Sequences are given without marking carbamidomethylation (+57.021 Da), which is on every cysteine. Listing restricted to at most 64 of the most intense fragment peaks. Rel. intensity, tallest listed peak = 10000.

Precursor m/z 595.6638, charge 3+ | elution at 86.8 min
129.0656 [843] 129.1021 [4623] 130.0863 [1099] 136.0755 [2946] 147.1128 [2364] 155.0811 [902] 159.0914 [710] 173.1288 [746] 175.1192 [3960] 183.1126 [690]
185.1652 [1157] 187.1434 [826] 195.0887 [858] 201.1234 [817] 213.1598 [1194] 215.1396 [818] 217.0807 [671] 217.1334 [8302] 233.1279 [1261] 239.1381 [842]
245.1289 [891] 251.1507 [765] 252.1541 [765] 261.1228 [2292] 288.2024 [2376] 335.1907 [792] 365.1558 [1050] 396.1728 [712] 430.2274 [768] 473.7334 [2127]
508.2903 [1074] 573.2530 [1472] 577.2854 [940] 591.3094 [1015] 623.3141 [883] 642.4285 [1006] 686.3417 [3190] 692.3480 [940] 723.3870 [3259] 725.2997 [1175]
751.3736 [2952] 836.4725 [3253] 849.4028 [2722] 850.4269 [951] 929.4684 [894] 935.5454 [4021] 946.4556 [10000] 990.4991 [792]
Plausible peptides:
1. HGLSLDQVVLHRPGEK (0.99)
Modifications: none
Formula: C78H129N25O23
Calculated mass: 1783.9693 Da
Error: +0.1 ppm
Share of listed intensity explained: 29%
Bonds covered: 9 of 15
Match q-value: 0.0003
Organism: Mus musculus
Observed mass: 1783.970 Da
What each peak is: {"y1-H2O+": 129.1021, "y1-NH3+": 130.0863, "y1+": 147.1128, "b2+": 195.0887, "y4+": 430.2274, "b5+": 508.2903, "b6+": 623.3141, "y6+": 723.3870, "b7+": 751.3736, "y7+": 836.4725, "b8+": 850.4269, "y8+": 935.5454}

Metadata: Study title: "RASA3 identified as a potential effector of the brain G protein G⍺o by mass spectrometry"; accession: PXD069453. Sampled organism(s): Mus musculus. Experimental condition: material: whole brain lysate immunoprecipitate; treatment: anti-Gαo IP, GTPγS; dose: 100 µM nucleotide; extract: gel plug in-gel tryptic digest. Enzymatic digestion was performed using trypsin. MS instrument: Q Exactive Plus.